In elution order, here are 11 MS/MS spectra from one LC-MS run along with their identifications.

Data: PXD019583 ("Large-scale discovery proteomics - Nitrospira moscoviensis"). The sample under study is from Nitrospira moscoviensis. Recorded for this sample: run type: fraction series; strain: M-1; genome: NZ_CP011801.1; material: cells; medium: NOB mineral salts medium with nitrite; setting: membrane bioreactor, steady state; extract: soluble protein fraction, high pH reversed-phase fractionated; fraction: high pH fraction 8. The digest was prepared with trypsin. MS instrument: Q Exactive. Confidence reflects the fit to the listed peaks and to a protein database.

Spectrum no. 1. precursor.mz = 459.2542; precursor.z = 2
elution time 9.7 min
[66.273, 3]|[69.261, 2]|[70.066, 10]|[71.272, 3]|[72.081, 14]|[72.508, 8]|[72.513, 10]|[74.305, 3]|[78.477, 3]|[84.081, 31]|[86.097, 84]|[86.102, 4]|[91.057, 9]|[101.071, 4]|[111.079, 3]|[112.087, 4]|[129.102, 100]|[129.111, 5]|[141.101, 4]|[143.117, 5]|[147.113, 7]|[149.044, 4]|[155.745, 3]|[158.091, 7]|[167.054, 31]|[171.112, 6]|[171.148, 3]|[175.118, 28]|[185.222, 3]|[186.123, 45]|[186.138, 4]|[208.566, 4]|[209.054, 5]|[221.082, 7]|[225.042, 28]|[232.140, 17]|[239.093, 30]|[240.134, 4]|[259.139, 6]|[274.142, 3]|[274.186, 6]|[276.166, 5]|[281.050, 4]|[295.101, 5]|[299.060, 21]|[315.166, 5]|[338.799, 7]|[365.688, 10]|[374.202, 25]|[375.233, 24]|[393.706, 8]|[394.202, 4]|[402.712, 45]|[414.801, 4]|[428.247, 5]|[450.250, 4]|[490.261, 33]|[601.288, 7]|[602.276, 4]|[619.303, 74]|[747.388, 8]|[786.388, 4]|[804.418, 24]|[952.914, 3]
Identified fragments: 175.118 = y1 +R, 276.166 = y2 +T, 375.233 = y3 +V, 490.261 = y4 +D, 619.303 = y5 +E, 374.202 = y6²⁺ +K, 804.418 = y7 +G, 402.712 = y7²⁺, 171.112 = b2 +LG, 428.247 = b4 +KE, 158.091 = y1-NH3, 259.139 = y2-NH3, 601.288 = y5-H2O, 602.276 = y5-NH3, 365.688 = y6-NH3²⁺, 393.706 = y7-H2O²⁺, 394.202 = y7-NH3²⁺, 143.117 = a2, 450.250 = p-H2O²⁺, 186.123 = int GK, 315.166 = int GKE, 72.081 = Imm-V, 84.081 = Imm-K-NH3, 86.097 = Imm-L/I, 112.087 = Imm-R-NH3, 129.111 = Imm-R
Top candidate: LGKEDVTR, probability 99%
Mods: none; Bond coverage: 7 of 7

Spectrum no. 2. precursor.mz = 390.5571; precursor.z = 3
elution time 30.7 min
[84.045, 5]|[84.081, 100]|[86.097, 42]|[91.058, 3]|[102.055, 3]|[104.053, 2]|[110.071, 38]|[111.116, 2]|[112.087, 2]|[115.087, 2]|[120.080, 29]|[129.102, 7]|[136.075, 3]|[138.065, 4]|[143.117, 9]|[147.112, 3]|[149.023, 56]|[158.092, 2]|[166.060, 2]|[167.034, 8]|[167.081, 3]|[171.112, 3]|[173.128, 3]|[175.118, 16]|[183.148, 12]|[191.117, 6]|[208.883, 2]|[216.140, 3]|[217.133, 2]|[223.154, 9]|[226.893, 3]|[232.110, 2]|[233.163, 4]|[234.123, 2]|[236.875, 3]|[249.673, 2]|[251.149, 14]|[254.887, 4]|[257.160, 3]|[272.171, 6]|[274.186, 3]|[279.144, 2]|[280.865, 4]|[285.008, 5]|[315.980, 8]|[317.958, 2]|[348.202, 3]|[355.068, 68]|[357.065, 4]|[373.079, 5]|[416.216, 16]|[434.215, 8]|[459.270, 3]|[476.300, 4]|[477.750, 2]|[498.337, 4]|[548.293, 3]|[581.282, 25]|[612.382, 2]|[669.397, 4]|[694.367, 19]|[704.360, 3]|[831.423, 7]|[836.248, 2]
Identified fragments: 175.118 = y1 +R, 274.186 = y2 +V, 434.215 = y3 +C[+57.0215], 581.282 = y4 +F, 694.367 = y5 +L, 831.423 = y6 +H, 416.216 = y6²⁺, 476.300 = b4, 158.092 = y1-NH3, 257.160 = y2-NH3, 459.270 = b4-NH3, 348.202 = int PIH, 84.081 = Imm-K-NH3, 86.097 = Imm-L/I, 110.071 = Imm-H, 112.087 = Imm-R-NH3, 120.080 = Imm-F
Top candidate: KPIHLFC[+57.0215]VR, probability 99%
Mods: carbamidomethylation on C7; Bond coverage: 6 of 8

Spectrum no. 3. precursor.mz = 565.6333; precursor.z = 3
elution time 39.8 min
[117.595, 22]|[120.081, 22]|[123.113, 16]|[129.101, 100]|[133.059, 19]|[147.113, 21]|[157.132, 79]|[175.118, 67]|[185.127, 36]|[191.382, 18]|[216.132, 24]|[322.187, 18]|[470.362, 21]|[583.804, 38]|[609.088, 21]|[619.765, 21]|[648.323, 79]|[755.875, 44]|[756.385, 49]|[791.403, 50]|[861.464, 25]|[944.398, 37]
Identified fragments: 175.118 = y1 +R, 583.804 = y9²⁺, 648.323 = y10²⁺ +E, 755.875 = y12²⁺ +SK, 791.403 = y13²⁺ +A, 185.127 = b2 +IA, 157.132 = a2, 216.132 = int SK
Top candidate: IASKEEAMVEIYRR, probability 90%
Mods: none; Bond coverage: 5 of 13

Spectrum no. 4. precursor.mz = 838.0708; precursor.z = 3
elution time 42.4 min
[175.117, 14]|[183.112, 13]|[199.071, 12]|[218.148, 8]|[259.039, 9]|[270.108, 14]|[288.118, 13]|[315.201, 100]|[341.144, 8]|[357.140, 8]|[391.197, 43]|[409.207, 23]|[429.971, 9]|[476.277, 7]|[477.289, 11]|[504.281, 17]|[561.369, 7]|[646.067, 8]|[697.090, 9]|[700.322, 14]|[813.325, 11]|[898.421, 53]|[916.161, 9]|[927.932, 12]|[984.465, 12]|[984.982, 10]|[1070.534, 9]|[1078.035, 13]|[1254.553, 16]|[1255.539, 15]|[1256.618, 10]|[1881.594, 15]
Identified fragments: 175.117 = y1 +R, 700.322 = y6, 898.421 = y8 +PT, 1254.553 = y12, 927.932 = y17²⁺, 984.465 = y18²⁺ +I, 288.118 = b3 +ESA, 504.281 = b10²⁺, 199.071 = b2-H2O, 270.108 = b3-H2O, 341.144 = b4-H2O, 357.140 = int PSGD
Top candidate: ESAASVIVLHNHPSGDPTPSPEDR, probability 90%
Mods: none; Bond coverage: 8 of 23

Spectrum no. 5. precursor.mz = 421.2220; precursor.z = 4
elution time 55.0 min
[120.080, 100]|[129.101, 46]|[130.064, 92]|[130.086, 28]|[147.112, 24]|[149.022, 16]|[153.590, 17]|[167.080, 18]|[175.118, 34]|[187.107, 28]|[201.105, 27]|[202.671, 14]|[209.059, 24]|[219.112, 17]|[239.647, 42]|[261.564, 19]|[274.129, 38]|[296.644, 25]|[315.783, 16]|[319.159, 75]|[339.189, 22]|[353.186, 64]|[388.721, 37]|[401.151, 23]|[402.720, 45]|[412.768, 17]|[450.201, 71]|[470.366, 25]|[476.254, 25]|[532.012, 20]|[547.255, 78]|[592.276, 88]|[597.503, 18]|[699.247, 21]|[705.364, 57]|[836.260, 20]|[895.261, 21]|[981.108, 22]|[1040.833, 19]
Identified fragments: 147.112 = y1 +K, 319.159 = y3 +GD, 450.201 = y4 +M, 547.255 = y5 +P, 274.129 = y5²⁺, 592.276 = b6, 296.644 = b6²⁺, 705.364 = b7 +L, 353.186 = b7²⁺, 402.720 = b8²⁺ +V, 476.254 = b9²⁺ +F, 129.101 = y1-H2O, 130.086 = y1-NH3, 219.112 = b5-H2O²⁺, 120.080 = Imm-F
Top candidate: KGPDGHLVFALPMGDK, probability 99%
Mods: none; Bond coverage: 8 of 15

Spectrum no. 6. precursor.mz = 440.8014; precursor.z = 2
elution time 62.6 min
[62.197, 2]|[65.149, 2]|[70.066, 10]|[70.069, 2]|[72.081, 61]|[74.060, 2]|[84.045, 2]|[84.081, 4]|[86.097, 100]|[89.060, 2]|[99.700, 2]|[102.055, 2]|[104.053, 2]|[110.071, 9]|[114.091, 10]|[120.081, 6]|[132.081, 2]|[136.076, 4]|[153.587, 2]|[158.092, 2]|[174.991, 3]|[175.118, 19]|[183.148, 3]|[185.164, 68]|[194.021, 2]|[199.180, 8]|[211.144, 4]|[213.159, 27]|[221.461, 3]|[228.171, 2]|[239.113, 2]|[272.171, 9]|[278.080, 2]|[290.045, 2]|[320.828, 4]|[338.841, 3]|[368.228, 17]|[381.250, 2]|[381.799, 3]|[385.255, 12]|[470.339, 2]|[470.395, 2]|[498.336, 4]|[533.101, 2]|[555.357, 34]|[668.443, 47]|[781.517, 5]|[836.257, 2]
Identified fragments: 175.118 = y1 +R, 385.255 = y3 +PL, 498.336 = y4 +L, 555.357 = y5 +G, 668.443 = y6 +L, 213.159 = b2 +VL, 158.092 = y1-NH3, 368.228 = y3-NH3, 185.164 = a2, 183.148 = int LP-CO, 211.144 = int LP, 381.250 = int LGLP, 70.066 = Imm-P, 72.081 = Imm-V, 86.097 = Imm-L/I
Top candidate: VLLGLPLR, probability 99%
Mods: none; Bond coverage: 5 of 7

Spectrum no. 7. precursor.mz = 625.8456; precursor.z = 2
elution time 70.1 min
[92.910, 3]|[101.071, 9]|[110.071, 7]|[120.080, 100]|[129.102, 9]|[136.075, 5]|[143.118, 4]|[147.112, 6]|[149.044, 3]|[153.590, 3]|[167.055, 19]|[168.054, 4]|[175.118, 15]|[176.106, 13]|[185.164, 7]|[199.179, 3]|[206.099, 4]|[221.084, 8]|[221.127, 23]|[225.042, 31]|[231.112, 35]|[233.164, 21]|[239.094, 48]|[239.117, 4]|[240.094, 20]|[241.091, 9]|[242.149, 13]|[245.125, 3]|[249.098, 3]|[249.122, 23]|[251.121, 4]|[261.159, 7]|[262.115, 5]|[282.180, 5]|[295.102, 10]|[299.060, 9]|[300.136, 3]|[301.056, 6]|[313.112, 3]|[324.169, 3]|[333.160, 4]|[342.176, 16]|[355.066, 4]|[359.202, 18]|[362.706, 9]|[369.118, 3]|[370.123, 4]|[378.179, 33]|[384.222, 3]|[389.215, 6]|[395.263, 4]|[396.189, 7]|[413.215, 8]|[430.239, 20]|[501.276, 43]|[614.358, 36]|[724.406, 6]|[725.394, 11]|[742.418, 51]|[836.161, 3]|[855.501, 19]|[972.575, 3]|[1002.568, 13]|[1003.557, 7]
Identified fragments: 175.118 = y1 +R, 359.202 = y3 +PS, 430.239 = y4 +A, 501.276 = y5 +A, 614.358 = y6 +I, 742.418 = y7 +Q, 855.501 = y8 +I, 1002.568 = y9 +F, 249.122 = b2 +FT, 396.189 = b3 +F, 245.125 = y2-NH3, 342.176 = y3-NH3, 413.215 = y4-NH3, 724.406 = y7-H2O, 725.394 = y7-NH3, 362.706 = y7-H2O²⁺, 231.112 = b2-H2O, 378.179 = b3-H2O, 221.127 = a2, 233.164 = int FI-CO, 242.149 = int IQ, 261.159 = int FI, 384.222 = int QIAA, 389.215 = int FIQ, 101.071 = Imm-Q, 120.080 = Imm-F
Top candidate: FTFIQIAAPSR, probability 99%
Mods: none; Bond coverage: 8 of 10

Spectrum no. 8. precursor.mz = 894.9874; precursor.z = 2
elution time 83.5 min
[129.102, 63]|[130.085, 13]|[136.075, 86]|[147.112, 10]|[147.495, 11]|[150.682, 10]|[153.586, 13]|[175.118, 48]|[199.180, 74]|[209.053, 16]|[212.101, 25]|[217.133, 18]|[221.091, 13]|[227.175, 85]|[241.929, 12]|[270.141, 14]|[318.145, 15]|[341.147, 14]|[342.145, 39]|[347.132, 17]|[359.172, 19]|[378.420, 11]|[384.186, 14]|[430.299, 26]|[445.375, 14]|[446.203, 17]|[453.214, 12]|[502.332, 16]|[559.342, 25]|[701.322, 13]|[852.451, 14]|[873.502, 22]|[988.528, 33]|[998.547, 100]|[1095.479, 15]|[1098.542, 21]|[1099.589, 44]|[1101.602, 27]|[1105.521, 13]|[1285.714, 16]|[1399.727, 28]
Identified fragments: 147.112 = y1 +K, 430.299 = y4 +GLL, 559.342 = y5 +E, 998.547 = y9, 1099.589 = y10 +T, 1399.727 = y14, 227.175 = b2 +IL, 129.102 = y1-H2O, 130.085 = y1-NH3, 199.180 = a2, 221.091 = int YG, 136.075 = Imm-Y
Top candidate: ILYGGSVTPENVEGLLK, probability 99%
Mods: none; Bond coverage: 7 of 16

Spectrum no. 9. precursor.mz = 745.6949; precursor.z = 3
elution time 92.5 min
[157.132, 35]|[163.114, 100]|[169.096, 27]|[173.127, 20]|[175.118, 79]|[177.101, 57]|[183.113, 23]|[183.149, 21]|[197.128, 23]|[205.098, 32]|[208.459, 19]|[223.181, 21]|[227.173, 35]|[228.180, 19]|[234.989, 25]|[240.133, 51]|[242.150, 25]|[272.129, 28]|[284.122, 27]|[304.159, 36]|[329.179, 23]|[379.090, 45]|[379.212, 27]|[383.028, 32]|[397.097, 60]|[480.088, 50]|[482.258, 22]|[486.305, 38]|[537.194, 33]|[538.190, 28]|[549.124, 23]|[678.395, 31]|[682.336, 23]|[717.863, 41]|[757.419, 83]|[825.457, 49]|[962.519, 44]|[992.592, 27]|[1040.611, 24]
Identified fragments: 175.118 = y1 +R, 678.395 = y6, 825.457 = y7 +F, 962.519 = y8 +H, 682.336 = y13²⁺, 717.863 = y14²⁺ +A, 205.098 = b2 +GF, 177.101 = a2, 240.133 = int PAA, 284.122 = int DPA, 482.258 = int PAALE
Top candidate: GFDPAALEAASGGEHFGLFSVR, probability 90%
Mods: none; Bond coverage: 7 of 21

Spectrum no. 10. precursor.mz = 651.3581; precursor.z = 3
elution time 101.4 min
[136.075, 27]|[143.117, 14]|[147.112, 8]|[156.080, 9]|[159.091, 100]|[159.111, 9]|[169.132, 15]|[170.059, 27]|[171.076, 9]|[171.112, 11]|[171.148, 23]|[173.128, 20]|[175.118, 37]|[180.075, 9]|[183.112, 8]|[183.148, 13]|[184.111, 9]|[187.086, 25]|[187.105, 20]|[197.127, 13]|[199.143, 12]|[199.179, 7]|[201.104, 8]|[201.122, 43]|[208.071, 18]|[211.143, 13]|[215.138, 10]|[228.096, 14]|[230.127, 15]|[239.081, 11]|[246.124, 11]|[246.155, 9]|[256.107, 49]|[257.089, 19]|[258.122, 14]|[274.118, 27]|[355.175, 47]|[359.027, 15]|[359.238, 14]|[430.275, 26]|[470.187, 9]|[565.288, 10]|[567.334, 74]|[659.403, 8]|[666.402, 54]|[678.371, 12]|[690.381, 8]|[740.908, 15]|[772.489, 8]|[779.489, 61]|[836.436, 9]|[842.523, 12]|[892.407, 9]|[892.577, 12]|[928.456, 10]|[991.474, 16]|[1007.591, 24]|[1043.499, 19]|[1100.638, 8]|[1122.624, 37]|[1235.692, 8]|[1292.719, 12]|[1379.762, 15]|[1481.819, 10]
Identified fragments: 175.118 = y1 +R, 246.155 = y2 +A, 359.238 = y3 +L, 430.275 = y4 +A, 567.334 = y5 +H, 666.402 = y6 +V, 779.489 = y7 +L, 892.577 = y8 +I, 1007.591 = y9 +D, 1122.624 = y10 +D, 1235.692 = y11 +L, 1292.719 = y12 +G, 1379.762 = y13 +S, 690.381 = y13²⁺, 740.908 = y14²⁺ +T, 274.118 = b2 +WS, 256.107 = b2-H2O, 355.175 = b3-H2O, 246.124 = a2, 143.117 = int GL-CO, 159.111 = int SV-CO, 171.112 = int GL, 171.148 = int VV-CO, 173.128 = int VT-CO, 183.112 = int VT-H2O, 187.105 = int SV, 199.143 = int VV, 201.122 = int VT, 159.091 = Imm-W
Top candidate: WSVVTSGLDDILVHALAR, probability 99%
Mods: none; Bond coverage: 15 of 17

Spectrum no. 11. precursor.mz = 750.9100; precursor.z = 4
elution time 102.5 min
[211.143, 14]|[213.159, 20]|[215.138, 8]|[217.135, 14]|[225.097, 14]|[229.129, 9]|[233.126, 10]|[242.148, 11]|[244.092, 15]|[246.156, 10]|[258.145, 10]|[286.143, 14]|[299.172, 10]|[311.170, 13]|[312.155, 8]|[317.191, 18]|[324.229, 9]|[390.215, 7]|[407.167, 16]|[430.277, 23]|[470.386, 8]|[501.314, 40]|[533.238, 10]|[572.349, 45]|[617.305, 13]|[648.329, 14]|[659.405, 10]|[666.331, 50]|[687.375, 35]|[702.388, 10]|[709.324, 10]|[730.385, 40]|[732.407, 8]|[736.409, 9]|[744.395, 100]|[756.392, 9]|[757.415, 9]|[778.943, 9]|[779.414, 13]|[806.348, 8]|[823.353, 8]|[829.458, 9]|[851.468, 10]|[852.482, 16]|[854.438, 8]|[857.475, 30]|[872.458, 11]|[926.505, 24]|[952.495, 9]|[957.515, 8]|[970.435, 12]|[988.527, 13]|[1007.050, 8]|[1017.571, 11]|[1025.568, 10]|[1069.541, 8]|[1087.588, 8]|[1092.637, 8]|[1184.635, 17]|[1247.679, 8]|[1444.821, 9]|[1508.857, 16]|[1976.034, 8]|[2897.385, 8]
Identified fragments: 246.156 = y2 +AR, 317.191 = y3 +A, 430.277 = y4 +L, 501.314 = y5 +A, 572.349 = y6 +A, 687.375 = y7 +D, 744.395 = y8 +G, 857.475 = y9 +L, 1087.588 = y11 +VM, 1184.635 = y12 +P, 988.527 = b10, 957.515 = b19²⁺, 1007.050 = b20²⁺ +V, 229.129 = y2-NH3, 756.392 = b8-H2O, 244.092 = int GDA, 258.145 = int LGS, 299.172 = int QLG, 324.229 = int PII, 407.167 = int PGDH
Top candidate: AQLGSLGFTLVPGDHPIIPVMLGDAALAAR, probability 90%
Mods: none; Bond coverage: 12 of 29